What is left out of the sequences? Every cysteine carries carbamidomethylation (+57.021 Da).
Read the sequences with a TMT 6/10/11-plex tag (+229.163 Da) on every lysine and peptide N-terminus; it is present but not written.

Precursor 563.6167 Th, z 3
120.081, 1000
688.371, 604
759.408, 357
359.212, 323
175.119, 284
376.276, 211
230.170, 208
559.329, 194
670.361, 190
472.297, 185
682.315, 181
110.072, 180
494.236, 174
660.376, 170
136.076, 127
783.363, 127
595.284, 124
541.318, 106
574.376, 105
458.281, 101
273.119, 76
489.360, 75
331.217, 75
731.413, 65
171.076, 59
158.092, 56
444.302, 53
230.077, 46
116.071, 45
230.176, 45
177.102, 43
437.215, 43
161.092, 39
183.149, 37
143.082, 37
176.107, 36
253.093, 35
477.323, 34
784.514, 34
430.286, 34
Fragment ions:
175.12,y_1 +R
437.22,y_3 +FD
494.24,y_4 +G
595.28,y_5 +T
682.32,y_6 +S
783.36,y_7 +T
359.21,b_1 +E
472.30,b_2 +I
559.33,b_3 +S
688.37,b_4 +E
759.41,b_5 +A
158.09,y_1-NH3
273.12,y_2-NH3
541.32,b_3-H2O
670.36,b_4-H2O
331.22,a_1
444.30,a_2
660.38,a_4
731.41,a_5
120.08,Imm-F
230.17,intact tag
Sequence: EISEAFTSTGFDR [0.99]
Molecular formula: C71[13C]4H114N17[15N]O26
Intensity explained: 78%
Backbone bonds with an ion: 11 of 12
Protein's organism: Homo sapiens
Measured neutral mass: 1687.828 Da
Order taken from the database: F11-D12

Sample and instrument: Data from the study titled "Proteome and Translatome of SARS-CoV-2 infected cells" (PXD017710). Organism of origin: Homo sapiens. enzyme=trypsin. Fragment spectra were generated by HCD and measured on Q Exactive HF.